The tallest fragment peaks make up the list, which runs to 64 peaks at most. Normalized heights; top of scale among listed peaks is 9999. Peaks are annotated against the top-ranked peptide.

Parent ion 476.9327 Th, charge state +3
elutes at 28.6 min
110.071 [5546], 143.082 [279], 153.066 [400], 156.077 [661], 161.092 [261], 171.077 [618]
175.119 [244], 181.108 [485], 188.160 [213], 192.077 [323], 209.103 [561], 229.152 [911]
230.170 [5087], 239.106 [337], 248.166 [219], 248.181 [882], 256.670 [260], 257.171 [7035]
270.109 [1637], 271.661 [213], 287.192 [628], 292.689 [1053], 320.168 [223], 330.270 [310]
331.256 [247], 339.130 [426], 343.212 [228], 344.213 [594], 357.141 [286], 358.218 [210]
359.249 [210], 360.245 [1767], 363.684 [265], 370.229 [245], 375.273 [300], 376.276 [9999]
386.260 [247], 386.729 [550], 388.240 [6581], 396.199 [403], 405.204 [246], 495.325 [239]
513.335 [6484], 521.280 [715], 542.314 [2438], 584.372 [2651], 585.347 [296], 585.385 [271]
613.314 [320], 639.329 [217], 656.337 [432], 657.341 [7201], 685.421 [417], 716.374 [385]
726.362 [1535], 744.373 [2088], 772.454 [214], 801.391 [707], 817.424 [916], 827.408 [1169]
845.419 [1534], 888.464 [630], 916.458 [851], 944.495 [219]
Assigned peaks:
376.276  y(1) +K[TMT6plex]
513.335  y(2) +H
257.171  y(2)++
584.372  y(3) +A
292.689  y(3)++
685.421  y(4) +T
343.212  y(4)++
772.454  y(5) +S
386.729  y(5)++
944.495  y(7) +GD
521.280  y(8)++ +P
287.192  b(1) +[TMT6plex]-G
388.240  b(2) +T
542.314  b(4) +PG
657.341  b(5) +D
744.373  b(6) +S
845.419  b(7) +T
916.458  b(8) +A
359.249  y(1)-NH3
495.325  y(2)-H2O
370.229  b(2)-H2O
639.329  b(5)-H2O
726.362  b(6)-H2O
827.408  b(7)-H2O
360.245  a(2)
716.374  a(6)
817.424  a(7)
888.464  a(8)
181.108  int AH-CO
209.103  int AH
270.109  int PGD
357.141  int PGDS
110.071  imm(H)
230.170  whole tag
585.385  y(3) iso1
Top hit: [TMT6plex]-GTPGDSTAHK[TMT6plex]
Reliability: secure
Alternative assignments: none in contention
Modified residues: a TMT 6/10/11-plex tag on the N-terminus and a TMT 6/10/11-plex tag on K10 | Elemental formula: C55[13C]8H103N15[15N]2O20 | Theoretical neutral mass: 1427.7774 Da | Explained intensity: 87% | Bonds covered: 9 of 9 | Protein match: Microtubule-associated protein (Map4, A0A0G2JFH2) | Observed mass: 1427.776 Da | Stretches of unproven order: none

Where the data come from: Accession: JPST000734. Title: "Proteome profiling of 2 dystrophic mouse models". Derived from Mus musculus. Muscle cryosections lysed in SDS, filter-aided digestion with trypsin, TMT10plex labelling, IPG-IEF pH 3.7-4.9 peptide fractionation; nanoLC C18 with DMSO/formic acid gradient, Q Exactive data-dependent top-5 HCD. Sample details: strain: C57BL/6 background; material: tibialis anterior muscle; health: mixed: healthy and Duchenne muscular dystrophy models; time: 16 weeks of age; multiplexed genotypes: wild type, mdx, mdx52 (3 mice each). Proteolysis was carried out with trypsin. These are HCD spectra acquired on Q Exactive.